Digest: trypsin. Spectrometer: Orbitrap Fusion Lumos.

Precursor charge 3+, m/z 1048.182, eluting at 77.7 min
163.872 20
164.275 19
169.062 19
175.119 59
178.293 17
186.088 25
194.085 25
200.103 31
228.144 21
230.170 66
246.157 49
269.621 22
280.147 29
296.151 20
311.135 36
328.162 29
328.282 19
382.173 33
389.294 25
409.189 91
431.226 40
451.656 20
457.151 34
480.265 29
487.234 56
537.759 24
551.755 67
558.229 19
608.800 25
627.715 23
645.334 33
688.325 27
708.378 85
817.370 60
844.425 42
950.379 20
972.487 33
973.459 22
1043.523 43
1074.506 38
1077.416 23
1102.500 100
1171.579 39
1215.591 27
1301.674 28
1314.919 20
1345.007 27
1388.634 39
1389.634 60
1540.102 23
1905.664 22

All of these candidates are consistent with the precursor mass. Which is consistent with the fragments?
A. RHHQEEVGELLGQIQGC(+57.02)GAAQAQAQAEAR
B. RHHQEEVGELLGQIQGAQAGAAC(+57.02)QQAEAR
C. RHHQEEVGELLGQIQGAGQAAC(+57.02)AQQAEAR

It's A: RHHQEEVGELLGQIQGC(+57.02)GAAQAQAQAEAR.

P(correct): 99%
Peaks accounted for: 175.12 -> y1, 186.09 -> int GQ, 200.10 -> int AQ, 228.14 -> y2-18, 246.16 -> y2, 280.15 -> b4(2+), 328.16 -> int QAQ, 409.19 -> b6(2+), 431.23 -> b3, 487.23 -> b8(2+), 551.76 -> b9(2+), 645.33 -> y6, 688.33 -> b5, 817.37 -> b6, 844.43 -> y8, 972.49 -> y9, 973.46 -> b8, 1043.52 -> y10, 1074.51 -> a9, 1102.50 -> b9, 1171.58 -> y12, 1215.59 -> b10, 1388.63 -> y14, 1389.63 -> y14 iso1